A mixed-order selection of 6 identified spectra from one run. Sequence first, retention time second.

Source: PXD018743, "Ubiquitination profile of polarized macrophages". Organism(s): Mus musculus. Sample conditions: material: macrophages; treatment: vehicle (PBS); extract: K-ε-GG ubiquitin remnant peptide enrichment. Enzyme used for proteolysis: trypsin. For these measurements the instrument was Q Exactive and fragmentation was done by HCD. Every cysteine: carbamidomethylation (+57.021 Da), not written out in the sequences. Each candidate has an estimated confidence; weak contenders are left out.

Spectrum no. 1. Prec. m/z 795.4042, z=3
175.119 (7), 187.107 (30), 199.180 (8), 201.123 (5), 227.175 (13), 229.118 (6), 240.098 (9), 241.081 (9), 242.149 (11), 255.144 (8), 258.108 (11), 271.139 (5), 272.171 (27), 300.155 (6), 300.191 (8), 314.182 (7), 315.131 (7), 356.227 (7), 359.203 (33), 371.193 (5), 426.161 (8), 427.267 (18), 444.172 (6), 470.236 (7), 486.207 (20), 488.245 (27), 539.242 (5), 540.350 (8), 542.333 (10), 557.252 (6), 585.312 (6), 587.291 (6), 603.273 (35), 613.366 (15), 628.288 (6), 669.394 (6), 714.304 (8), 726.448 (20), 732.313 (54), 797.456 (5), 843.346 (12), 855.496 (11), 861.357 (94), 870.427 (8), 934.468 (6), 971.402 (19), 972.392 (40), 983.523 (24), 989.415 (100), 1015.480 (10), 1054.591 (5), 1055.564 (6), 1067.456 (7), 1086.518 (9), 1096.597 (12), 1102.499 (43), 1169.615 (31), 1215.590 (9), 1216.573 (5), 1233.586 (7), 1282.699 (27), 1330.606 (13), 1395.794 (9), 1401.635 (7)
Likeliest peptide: SVLK[GG]AIEQADLLQEEDESPR
Posterior probability: 99%
Fragment assignments: 175.119 y1, 187.107 b2, 199.180 int. LL-CO, 201.123 int. DL-CO, 227.175 int. LL, 229.118 int. DL, 240.098 int. EQ-H2O, 242.149 int. LQ, 255.144 y2-NH3, 258.108 int. EQ, 272.171 y2, 300.155 int. ADL, 300.191 b3, 314.182 int. K[GG]A, 315.131 int. QAD, 356.227 int. LK[GG], 359.203 y3, 371.193 int. IEQ, 427.267 int. LK[GG]A, 444.172 int. EQAD, 470.236 y4-H2O, 486.207 y8-H2O²⁺, 488.245 y4, 540.350 int. LK[GG]AI, 542.333 b4, 585.312 b10²⁺, 603.273 y5, 613.366 b5, 714.304 y6-H2O, 726.448 b6, 732.313 y6, 843.346 y7-H2O, 855.496 b7, 861.357 y7, 971.402 y8-H2O, 972.392 y8-NH3, 989.415 y8, 1054.591 b9, 1102.499 y9, 1169.615 b10, 1215.590 y10, 1282.699 b11, 1330.606 y11, 1395.794 b12, 1401.635 y12
RT (min): 66.1

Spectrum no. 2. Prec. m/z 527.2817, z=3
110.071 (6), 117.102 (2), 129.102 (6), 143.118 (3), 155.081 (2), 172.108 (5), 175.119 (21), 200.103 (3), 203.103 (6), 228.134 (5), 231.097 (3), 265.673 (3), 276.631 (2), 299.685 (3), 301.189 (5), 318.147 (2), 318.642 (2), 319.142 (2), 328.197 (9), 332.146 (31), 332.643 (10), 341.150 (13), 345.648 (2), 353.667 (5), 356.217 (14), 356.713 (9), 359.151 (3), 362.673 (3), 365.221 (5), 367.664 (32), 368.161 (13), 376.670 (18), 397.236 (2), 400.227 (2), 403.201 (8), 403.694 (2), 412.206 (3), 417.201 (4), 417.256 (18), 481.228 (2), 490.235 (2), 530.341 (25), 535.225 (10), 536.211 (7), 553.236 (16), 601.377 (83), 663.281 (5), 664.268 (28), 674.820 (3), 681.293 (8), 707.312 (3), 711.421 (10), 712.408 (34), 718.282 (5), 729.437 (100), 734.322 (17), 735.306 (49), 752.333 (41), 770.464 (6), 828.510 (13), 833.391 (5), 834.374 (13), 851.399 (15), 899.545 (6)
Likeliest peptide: QATHDQAVQALK[GG]R
Posterior probability: 99%
Fragment assignments: 110.071 imm. H, 172.108 a2, 175.119 y1, 200.103 b2, 228.134 int. VQ, 265.673 y3²⁺, 301.189 y4²⁺, 332.146 b6-H2O²⁺, 341.150 b6²⁺, 356.713 y5-NH3²⁺, 365.221 y5²⁺, 367.664 b7-H2O²⁺, 368.161 b7-NH3²⁺, 376.670 b7²⁺, 400.227 y2-NH3, 417.201 b8-H2O²⁺, 417.256 y2, 481.228 b9-H2O²⁺, 490.235 b9²⁺, 530.341 y3, 535.225 b5-H2O, 536.211 b5-NH3, 553.236 b5, 601.377 y4, 663.281 b6-H2O, 664.268 b6-NH3, 681.293 b6, 712.408 y5-NH3, 729.437 y5, 734.322 b7-H2O, 735.306 b7-NH3, 752.333 b7, 828.510 y6, 833.391 b8-H2O, 834.374 b8-NH3, 851.399 b8, 899.545 y7
RT (min): 25.8

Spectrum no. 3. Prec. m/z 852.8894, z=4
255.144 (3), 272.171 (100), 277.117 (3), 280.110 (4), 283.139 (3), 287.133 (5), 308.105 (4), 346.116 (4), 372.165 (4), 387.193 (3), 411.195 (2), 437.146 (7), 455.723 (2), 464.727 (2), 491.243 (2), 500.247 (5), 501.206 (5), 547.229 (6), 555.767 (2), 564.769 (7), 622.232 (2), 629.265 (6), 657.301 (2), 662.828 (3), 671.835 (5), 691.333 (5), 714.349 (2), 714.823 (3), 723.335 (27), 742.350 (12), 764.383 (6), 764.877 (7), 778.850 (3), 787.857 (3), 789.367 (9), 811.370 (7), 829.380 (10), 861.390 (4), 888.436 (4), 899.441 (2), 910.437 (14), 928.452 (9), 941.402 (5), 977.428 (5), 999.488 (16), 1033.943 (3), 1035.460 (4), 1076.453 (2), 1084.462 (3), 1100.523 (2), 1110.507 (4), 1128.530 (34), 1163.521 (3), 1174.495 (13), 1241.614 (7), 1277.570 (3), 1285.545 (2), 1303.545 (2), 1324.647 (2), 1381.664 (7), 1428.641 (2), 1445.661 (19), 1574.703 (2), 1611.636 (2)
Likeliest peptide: AYHEQLSVAEITNACFEPANQM[Oxidation]VK[GG]CDPR
Posterior probability: 99%
Fragment assignments: 255.144 y2-NH3, 272.171 y2, 277.117 int. FE, 280.110 int. CF-CO, 283.139 int. PAN, 287.133 int. TNA, 308.105 int. CF, 346.116 int. NAC, 372.165 b3, 387.193 y3, 411.195 int. PANQ, 437.146 int. CFE, 455.723 b8-H2O²⁺, 464.727 b8²⁺, 491.243 b9-H2O²⁺, 500.247 b9²⁺, 501.206 b4, 547.229 y4, 555.767 b10-H2O²⁺, 564.769 b10²⁺, 629.265 b5, 657.301 int. PANQM[Oxidation]V, 662.828 b12-H2O²⁺, 671.835 b12²⁺, 691.333 y11-CH4SO²⁺, 714.823 y11-NH3²⁺, 723.335 y11²⁺, 742.350 b6, 764.383 b14²⁺, 778.850 y12-H2O²⁺, 787.857 y12²⁺, 789.367 y5, 811.370 b7-H2O, 829.380 b7, 861.390 y13²⁺, 888.436 y6, 910.437 b8-H2O, 928.452 b8, 941.402 y14²⁺, 999.488 b9, 1033.943 y16²⁺, 1035.460 y7, 1084.462 y17²⁺, 1110.507 b10-H2O, 1128.530 b10, 1163.521 y8, 1241.614 b11, 1277.570 y9, 1324.647 b12-H2O, 1381.664 y11-CH4SO, 1428.641 y11-NH3, 1445.661 y11, 1574.703 y12
RT (min): 57.3

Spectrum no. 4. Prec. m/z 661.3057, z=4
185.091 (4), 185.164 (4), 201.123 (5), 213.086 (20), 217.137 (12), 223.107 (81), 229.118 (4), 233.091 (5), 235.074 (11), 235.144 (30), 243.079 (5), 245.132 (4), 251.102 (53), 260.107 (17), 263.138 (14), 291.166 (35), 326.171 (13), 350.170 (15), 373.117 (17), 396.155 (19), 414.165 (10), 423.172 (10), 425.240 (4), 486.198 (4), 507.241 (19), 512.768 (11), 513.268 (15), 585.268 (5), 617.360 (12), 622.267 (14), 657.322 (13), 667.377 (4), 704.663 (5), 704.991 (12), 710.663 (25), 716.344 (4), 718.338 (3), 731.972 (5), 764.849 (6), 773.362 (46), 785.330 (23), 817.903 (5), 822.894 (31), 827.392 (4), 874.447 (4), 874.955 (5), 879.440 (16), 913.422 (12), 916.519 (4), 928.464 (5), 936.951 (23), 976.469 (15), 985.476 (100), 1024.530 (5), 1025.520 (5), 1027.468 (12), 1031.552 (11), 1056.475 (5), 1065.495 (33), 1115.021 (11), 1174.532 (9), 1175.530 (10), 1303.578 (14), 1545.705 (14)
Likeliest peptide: YSYVCPDLVK[GG]EFNKYDTDGSK
Posterior probability: 99%
Fragment assignments: 185.091 int. PD-CO, 201.123 int. DL-CO, 213.086 int. PD, 223.107 a2, 229.118 int. DL, 233.091 b2-H2O, 235.144 int. YV-CO, 251.102 b2, 260.107 int. VC, 263.138 int. YV, 291.166 y3, 326.171 int. PDL, 350.170 int. SYV, 373.117 int. CPD, 396.155 b3-H2O, 414.165 b3, 423.172 int. YVC, 425.240 int. PDLV, 486.198 int. CPDL, 507.241 y5, 622.267 y6, 657.322 y16³⁺, 667.377 int. PDLVK[GG], 710.663 y17³⁺, 764.849 y12-NH3²⁺, 773.362 y12²⁺, 785.330 y7, 822.894 y13²⁺, 879.440 y14²⁺, 913.422 y8, 936.951 y15²⁺, 976.469 y16-H2O²⁺, 985.476 y16²⁺, 1027.468 y9, 1065.495 y17²⁺, 1115.021 y18²⁺, 1174.532 y10, 1175.530 y10 M+1, 1303.578 y11, 1545.705 y12
RT (min): 63.4

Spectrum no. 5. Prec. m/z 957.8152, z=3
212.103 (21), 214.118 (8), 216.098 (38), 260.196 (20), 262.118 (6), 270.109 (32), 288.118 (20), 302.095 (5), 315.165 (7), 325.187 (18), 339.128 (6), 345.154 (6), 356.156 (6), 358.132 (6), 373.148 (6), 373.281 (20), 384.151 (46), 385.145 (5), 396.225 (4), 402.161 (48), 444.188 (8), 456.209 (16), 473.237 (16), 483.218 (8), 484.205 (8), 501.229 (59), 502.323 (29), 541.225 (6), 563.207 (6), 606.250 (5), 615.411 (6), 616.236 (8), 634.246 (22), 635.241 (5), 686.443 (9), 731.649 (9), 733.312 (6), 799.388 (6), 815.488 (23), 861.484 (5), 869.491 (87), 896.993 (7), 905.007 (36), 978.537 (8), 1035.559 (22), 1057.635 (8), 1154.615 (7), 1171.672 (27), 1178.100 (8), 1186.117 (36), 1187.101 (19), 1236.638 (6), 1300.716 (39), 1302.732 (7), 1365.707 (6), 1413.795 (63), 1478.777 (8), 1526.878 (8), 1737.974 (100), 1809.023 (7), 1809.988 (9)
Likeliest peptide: DATNVGDEGGFAPNILENK[GG]EALELLK
Posterior probability: 99%
Fragment assignments: 212.103 int. PN, 214.118 int. NV, 216.098 int. TN, 260.196 y2, 262.118 int. GGF, 270.109 b3-H2O, 288.118 b3, 315.165 int. TNV, 325.187 int. PNI, 373.281 y3, 384.151 b4-H2O, 396.225 int. APNI, 402.161 b4, 473.237 a5, 483.218 b5-H2O, 484.205 b5-NH3, 501.229 b5, 502.323 y4, 541.225 b6-NH3, 615.411 y5, 686.443 y6, 815.488 y7, 869.491 y14²⁺, 905.007 y15²⁺, 978.537 y16²⁺, 1035.559 y18²⁺, 1057.635 y8, 1171.672 y9, 1186.117 y21²⁺, 1300.716 y10, 1413.795 y11, 1526.878 y12, 1737.974 y14, 1809.023 y15
RT (min): 77.3

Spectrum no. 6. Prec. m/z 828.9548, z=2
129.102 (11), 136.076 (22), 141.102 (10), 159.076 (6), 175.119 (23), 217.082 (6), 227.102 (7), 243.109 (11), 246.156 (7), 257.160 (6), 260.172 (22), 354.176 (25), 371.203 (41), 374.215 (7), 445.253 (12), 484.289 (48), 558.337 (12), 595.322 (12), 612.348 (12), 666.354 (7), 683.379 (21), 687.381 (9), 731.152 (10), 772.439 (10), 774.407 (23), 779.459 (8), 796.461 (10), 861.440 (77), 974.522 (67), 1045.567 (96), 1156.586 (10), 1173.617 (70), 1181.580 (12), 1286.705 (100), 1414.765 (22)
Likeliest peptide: K[GG]QLQALSSELAQAR
Posterior probability: 99%
Fragment assignments: 175.119 y1, 217.082 int. SE, 246.156 y2, 354.176 b2-NH3, 371.203 b2, 374.215 y3, 445.253 y4, 484.289 b3, 558.337 y5, 595.322 b4-NH3, 612.348 b4, 666.354 b5-NH3, 683.379 b5, 687.381 y6, 774.407 y7, 796.461 b6, 861.440 y8, 974.522 y9, 1045.567 y10, 1156.586 y11-NH3, 1173.617 y11, 1286.705 y12, 1414.765 y13
RT (min): 48.8